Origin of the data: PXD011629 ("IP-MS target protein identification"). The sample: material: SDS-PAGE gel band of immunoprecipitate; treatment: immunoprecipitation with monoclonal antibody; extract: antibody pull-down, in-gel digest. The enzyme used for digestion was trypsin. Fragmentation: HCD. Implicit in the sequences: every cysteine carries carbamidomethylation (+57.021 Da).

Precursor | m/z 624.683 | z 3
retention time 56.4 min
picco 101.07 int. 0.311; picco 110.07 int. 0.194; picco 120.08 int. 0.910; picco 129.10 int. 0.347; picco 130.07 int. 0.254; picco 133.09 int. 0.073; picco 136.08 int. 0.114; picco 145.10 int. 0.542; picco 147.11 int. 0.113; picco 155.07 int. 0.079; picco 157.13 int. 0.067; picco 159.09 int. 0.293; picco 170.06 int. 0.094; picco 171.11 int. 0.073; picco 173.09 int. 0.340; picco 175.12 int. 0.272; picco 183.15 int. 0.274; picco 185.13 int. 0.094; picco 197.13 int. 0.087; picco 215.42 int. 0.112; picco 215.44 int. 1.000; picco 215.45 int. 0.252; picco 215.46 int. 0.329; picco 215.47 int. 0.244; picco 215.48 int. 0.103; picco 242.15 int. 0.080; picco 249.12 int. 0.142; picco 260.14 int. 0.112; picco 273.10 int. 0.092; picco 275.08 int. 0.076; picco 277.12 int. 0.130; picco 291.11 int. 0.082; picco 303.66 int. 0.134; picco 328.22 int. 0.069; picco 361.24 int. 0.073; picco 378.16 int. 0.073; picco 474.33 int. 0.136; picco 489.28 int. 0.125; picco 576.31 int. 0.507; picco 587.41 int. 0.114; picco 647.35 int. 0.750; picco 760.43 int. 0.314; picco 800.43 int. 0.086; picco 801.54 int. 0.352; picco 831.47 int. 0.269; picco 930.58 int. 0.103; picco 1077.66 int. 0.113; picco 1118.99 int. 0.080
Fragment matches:
175.12,y1 +R
489.28,y4 +TVN
576.31,y5 +S
647.35,y6 +A
760.43,y7 +L
831.47,y8 +A
800.43,b7
260.14,a2
101.07,imm Q
159.09,imm W
Best match: TWDKVAVLQALASTVNR
Assignment confidence: 90%
Other candidates: n/a
Mods: none
Elemental formula: C83H138N24O25
Calculated monoisotopic mass: 1871.0265 Da
Share of listed intensity explained: 29%
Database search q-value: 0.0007
Protein match: Small ribosomal subunit protein mS39 (PTCD3, Q96EY7)
Protein positions: 64-80
Stretches of unproven order: T1-V7, L8-Q9, T14-N16